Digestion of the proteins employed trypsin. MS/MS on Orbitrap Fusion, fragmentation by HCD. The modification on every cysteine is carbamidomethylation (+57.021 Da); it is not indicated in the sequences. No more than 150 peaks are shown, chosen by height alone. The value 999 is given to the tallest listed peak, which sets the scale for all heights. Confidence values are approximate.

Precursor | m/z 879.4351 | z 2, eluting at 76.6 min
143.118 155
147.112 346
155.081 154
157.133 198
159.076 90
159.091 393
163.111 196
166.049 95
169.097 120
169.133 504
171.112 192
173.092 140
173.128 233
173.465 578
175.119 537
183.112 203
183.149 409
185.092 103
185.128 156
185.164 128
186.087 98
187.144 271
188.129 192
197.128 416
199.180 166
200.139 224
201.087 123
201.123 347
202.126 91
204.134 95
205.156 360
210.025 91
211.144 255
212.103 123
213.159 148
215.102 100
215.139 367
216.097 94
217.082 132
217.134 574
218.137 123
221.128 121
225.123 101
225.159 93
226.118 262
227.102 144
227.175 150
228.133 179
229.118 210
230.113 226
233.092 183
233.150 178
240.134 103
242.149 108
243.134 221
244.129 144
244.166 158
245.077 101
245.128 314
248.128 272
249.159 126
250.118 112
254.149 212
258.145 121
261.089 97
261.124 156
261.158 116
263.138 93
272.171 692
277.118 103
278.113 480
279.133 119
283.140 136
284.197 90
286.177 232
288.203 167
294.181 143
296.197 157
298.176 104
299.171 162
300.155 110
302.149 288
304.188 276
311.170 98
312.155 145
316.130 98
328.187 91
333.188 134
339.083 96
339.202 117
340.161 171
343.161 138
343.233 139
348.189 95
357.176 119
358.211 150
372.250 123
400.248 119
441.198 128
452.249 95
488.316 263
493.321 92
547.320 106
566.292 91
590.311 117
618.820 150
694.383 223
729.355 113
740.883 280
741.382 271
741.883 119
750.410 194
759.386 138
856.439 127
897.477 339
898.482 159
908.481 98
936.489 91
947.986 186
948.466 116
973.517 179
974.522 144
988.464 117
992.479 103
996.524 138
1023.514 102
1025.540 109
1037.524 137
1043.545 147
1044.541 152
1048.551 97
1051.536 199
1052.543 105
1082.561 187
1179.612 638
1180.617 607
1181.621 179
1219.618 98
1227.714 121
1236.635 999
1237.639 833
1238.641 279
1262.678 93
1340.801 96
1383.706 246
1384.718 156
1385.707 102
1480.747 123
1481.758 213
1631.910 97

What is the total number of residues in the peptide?
The peptide has 15 residues.

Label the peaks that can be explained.
1236.635: y11; 1237.639: y11 M+1; 1179.612: y10; 1180.617: y10 M+1; 175.119: y1; 278.113: b2; 897.477: y7; 302.149: internal PFG; 740.883: y13++; 1238.641: y11 M+2; 741.382: y13++ M+1; 488.316: y4; 1383.706: y12; 1481.758: y13 M+1; 750.410: y6; 1082.561: y9; 1181.621: y10 M+2; 340.161: internal GPGQ; 288.203: y2; 898.482: y7 M+1; 1384.718: y12 M+1; 358.211: y3-NH3; 618.820: y11++; 283.140: internal PGQ; 212.103: internal GPG; 1480.747: y13; 741.883: y13++ M+2; 590.311: y10++; 250.118: a2; 1025.540: y8; 1219.618: y11-NH3; 261.089: b2-NH3

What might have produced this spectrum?
YNPFGPGQFFDLSIR (prob. 99%)

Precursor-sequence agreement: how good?
theoretical_mz=879.4359; error=-0.9 ppm.

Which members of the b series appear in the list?
b2.

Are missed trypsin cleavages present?
No, none.

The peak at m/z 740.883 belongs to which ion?
The peak at m/z 740.883 is the ion y13++, which here means the last 13 residues (PFGPGQFFDLSIR), charge 2+.